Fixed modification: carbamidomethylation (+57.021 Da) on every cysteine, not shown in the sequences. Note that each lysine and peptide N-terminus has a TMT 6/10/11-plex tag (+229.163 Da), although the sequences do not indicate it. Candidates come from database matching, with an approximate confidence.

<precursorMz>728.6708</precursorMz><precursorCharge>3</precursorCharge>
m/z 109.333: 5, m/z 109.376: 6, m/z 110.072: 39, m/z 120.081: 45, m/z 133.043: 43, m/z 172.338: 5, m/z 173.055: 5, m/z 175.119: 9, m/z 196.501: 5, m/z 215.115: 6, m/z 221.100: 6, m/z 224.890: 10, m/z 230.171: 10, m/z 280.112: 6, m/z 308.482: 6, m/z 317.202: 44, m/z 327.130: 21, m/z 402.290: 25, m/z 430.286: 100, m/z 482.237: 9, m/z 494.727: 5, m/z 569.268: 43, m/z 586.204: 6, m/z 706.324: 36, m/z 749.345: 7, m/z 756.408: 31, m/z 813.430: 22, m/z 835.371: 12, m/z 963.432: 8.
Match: SIPNDGTCFQEHSSYGR
Estimated probability: 99%
Modifications: only the fixed ones
Formula: C89[13C]4H139N26[15N]O32S
Calculated mass: 2182.9905 Da
Mass error: +0.0 ppm
Intensity explained: 88%
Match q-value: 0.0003
Protein match: 5-azacytidine-induced protein 2 (AZI2, Q9H6S1)
Species: Homo sapiens
Precursor neutral mass: 2182.991 Da
Stretches of unproven order: P3-D5, T7-F9, S14-G16
Fragment annotation:
110.072  imm H
120.081  imm F
133.043  imm C(cam)
173.055  internal-DG
175.119  y1
215.115  y2-NH3
230.171  whole tag
317.202  b1
327.130  internal-PND
402.290  a2
430.286  b2
482.237  y4
569.268  y5
706.324  y6
756.408  b5
813.430  b6
835.371  y7
963.432  y8

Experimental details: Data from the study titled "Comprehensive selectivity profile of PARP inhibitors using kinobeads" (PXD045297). The biological material was derived from Homo sapiens. Sample details: material: lysate mix of HEK293, K-562, HepG2 cells and placenta; method: kinobeads pull-down, TMT labelled. Digestion: trypsin.